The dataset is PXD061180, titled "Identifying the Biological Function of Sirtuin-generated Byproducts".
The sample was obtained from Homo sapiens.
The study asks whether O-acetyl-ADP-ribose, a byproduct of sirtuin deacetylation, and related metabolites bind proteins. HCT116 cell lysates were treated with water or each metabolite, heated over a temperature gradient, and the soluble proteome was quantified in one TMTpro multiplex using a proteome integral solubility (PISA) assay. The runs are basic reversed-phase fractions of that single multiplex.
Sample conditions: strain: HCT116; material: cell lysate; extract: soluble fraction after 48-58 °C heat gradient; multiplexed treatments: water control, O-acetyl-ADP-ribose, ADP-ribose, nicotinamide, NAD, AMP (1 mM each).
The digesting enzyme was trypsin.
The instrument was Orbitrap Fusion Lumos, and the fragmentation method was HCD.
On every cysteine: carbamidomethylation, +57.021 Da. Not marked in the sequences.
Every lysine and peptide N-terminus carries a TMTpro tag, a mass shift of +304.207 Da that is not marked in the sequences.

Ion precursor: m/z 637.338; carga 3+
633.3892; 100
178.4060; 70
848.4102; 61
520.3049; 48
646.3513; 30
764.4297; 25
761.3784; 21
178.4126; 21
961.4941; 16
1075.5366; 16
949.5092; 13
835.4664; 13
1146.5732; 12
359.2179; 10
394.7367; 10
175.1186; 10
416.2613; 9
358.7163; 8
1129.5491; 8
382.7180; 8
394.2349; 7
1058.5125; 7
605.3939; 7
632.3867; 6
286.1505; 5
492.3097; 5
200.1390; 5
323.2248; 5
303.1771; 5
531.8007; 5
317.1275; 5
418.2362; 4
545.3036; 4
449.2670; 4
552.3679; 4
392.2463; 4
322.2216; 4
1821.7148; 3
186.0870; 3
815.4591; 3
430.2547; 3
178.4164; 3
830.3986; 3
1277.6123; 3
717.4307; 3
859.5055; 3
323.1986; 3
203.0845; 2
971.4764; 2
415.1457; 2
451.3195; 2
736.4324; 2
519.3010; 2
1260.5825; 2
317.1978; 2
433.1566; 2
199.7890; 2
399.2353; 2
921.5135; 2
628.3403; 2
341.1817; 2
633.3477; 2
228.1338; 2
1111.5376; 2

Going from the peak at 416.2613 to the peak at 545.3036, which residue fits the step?
gap=129.0423; residue=glutamate (E); residue mass=129.0426

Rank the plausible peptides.
SGAIMANLSDTEIQR - confident, 99%

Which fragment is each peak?
175.1186	y1
303.1771	y2
416.2613	y3
545.3036	y4
646.3513	y5
761.3784	y6
848.4102	y7
961.4941	y8
1075.5366	y9
1146.5732	y10
1277.6123	y11
392.2463	b1
449.2670	b2
520.3049	b3
633.3892	b4
764.4297	b5
835.4664	b6
949.5092	b7
286.1505	y2-NH3
399.2353	y3-NH3
628.3403	y5-H2O
830.3986	y7-H2O
1058.5125	y9-NH3
1129.5491	y10-NH3
1260.5825	y11-NH3
492.3097	a3
605.3939	a4
736.4324	a5
921.5135	a7
186.0870	int AN
200.1390	int NL-CO
203.0845	int MA
228.1338	int NL
317.1275	int MAN
433.1566	int SDTE

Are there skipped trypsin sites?
There are none.